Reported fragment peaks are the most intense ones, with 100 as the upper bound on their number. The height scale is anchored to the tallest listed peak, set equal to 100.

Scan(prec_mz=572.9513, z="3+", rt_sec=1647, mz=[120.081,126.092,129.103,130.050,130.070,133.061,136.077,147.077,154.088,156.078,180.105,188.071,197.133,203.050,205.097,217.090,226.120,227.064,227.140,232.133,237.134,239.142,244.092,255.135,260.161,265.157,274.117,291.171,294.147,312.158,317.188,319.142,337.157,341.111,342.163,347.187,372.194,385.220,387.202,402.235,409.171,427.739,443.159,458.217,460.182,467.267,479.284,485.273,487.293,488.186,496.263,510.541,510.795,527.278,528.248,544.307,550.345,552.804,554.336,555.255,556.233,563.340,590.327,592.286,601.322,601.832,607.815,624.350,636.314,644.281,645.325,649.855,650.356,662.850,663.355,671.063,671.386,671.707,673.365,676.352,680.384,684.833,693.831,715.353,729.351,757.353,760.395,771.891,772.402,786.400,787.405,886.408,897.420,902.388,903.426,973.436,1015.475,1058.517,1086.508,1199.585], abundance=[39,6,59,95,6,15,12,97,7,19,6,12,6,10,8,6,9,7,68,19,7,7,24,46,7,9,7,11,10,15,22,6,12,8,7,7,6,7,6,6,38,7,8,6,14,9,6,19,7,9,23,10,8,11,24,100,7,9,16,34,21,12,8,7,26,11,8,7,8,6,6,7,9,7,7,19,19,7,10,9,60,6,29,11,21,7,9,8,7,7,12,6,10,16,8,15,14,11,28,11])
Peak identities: 147.077: y1 +Q, 260.161: y2 +L, 673.365: y6, 903.426: y8 +DD, 244.092: b2 +DQ, 372.194: b3 +K, 485.273: b4 +L, 636.314: b11++, 693.831: b12++ +D, 729.351: b13++ +A, 130.050: y1-NH3, 227.064: b2-NH3, 467.267: b4-H2O, 592.286: b10-NH3++, 684.833: b12-H2O++
Match: DQKLSELDDRADALQ
Est. probability: 0.99
Modified residues: none
Calculated monoisotopic mass: 1715.8326 Da
Matched intensity: 22%
Bond coverage: 9 of 14
Measured neutral mass: 1715.832 Da
Residues whose order the peaks leave open: D1-Q2, S5-L7, R10-A11

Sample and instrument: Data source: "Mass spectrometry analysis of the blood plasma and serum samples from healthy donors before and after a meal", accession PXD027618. The biological material was derived from Homo sapiens. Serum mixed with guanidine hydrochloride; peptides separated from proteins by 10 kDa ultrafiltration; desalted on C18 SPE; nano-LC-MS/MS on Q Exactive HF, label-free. Recorded for this sample: material: blood serum; clinical group: healthy; extract: endogenous peptides (below 10 kDa ultrafiltrate, C18 desalted). The peptides under study were measured in the absence of a protease digestion step. Acquired on Q Exactive HF.